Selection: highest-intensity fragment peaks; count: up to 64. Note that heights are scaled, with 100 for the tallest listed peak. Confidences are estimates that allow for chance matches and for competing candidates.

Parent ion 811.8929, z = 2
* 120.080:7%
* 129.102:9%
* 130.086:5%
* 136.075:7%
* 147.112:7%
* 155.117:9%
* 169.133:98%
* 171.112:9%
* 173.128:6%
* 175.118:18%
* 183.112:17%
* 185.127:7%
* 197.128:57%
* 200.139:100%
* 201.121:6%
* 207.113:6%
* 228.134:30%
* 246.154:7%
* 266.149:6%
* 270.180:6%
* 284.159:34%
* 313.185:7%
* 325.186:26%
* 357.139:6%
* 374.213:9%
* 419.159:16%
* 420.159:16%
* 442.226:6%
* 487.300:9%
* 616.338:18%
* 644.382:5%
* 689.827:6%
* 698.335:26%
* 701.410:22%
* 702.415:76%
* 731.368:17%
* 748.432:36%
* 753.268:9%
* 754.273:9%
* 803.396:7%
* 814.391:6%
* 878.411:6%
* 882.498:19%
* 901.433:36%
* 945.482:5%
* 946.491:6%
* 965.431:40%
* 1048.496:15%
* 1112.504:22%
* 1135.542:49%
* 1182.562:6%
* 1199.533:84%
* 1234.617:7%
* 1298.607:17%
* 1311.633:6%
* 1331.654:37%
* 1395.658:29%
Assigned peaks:
| m/z | ion |
|---|---|
| 175.12 | y1 +R |
| 246.15 | y2 +A |
| 374.21 | y3 +Q |
| 487.30 | y4 +I |
| 616.34 | y5 +E |
| 731.37 | y6 +D |
| 878.41 | y7 +M(+15.99) |
| 965.43 | y8 +S |
| 1112.50 | y9 +F |
| 1199.53 | y10 +S |
| 1298.61 | y11 +V |
| 1395.66 | y12 +P |
| 698.34 | y12++ |
| 228.13 | b2 +NL |
| 325.19 | b3 +P |
| 901.43 | y8-CH4SO |
| 1135.54 | y10-CH4SO |
| 1331.65 | y12-CH4SO |
| 689.83 | y12-NH3++ |
| 200.14 | a2 |
| 169.13 | internal-PV-CO |
| 197.13 | internal-PV |
| 266.15 | internal-PVS-H2O |
| 284.16 | internal-PVS |
| 313.19 | internal-IQA |
| 442.23 | internal-EIQA |
| 120.08 | immonium F |
What it could be:
#1 NLPVSFSM(+15.99)DEIQAR - secure
Chemical formula: C69H111N19O24S
Theoretical neutral mass: 1621.7770 Da
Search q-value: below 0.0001
Order not fixed by the main ion series: N1-L2

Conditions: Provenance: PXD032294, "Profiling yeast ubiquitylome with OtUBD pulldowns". The sample derives from Saccharomyces cerevisiae. Protein cleavage by trypsin. Measured on Q Exactive.